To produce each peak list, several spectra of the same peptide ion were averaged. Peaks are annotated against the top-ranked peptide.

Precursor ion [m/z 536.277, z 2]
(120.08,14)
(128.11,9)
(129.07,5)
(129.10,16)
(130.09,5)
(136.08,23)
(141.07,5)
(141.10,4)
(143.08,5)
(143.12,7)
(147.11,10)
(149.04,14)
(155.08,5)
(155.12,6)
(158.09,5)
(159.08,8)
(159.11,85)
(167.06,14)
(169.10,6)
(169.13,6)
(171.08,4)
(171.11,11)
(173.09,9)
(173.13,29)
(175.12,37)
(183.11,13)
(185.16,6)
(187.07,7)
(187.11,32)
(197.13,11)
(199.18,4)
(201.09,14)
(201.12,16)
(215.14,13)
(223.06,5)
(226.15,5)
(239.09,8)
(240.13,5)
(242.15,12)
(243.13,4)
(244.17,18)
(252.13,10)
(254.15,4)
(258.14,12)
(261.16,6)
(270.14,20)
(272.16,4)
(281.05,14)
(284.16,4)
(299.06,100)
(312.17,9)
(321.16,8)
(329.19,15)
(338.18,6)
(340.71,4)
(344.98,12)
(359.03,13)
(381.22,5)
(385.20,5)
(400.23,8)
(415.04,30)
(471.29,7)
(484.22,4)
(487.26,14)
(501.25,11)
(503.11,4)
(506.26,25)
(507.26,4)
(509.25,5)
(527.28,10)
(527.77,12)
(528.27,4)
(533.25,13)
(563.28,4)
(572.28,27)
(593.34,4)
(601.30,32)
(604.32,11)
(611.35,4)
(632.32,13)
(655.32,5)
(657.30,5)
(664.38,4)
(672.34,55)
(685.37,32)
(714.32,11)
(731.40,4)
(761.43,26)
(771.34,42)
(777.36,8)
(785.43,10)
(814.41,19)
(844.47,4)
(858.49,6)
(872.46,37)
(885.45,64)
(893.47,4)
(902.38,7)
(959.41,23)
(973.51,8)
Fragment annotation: y1 +R (175.12); y2 +Y (338.18); y3 +Y (501.25); y4 +A (572.28); y5 +L (685.37); y6 +E (814.41); y7 +A (885.45); b2 +SV (187.11); b3 +A (258.14); y1-NH3 (158.09); y2-NH3 (321.16); y3-NH3 (484.22); b2-H2O (169.10); b3-H2O (240.13); a2 (159.11); precursor-H2O++ (527.28); AELA internal (385.20); imm. Y (136.08); precursor-H2O++ isotope (527.77); precursor-H2O++ 2nd isotope (528.27)
Shortlist: {"SVAELAYYR": "confident"}
Mods: none
Monoisotopic mass: 1070.5397 Da
Cleavages seen: 7 of 8
Source protein: Oligoribonuclease (orn, P0A784)
Position in protein: 167-175
Protein's organism: Escherichia coli
Order not shown by the fragments: S1-V2

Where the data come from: The biological source of the sample is Escherichia coli. Which fragmentation method? HCD.